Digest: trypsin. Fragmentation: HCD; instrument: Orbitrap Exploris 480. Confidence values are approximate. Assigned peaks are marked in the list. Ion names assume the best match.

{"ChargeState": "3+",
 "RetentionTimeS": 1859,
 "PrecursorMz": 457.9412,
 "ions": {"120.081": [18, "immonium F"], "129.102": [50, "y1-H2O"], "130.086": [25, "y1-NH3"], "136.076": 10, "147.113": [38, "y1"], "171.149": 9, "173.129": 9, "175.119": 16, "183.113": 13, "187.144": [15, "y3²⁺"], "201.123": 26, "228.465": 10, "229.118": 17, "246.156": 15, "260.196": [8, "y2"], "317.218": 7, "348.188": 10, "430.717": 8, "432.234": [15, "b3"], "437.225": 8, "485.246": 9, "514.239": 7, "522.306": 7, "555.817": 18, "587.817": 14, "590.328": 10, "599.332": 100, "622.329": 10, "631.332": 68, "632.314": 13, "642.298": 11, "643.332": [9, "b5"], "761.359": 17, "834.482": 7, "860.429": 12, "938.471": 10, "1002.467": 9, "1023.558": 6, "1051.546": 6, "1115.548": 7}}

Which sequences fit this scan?
RQFPNKEVLIK (99%)
Probably co-isolated: NNREQVEVVEFHSNK/4 at m/z 457.98, with y3 348.188, y4 485.246, b4 514.239, y5 632.314, b5 642.298, y6 761.359, y7 860.429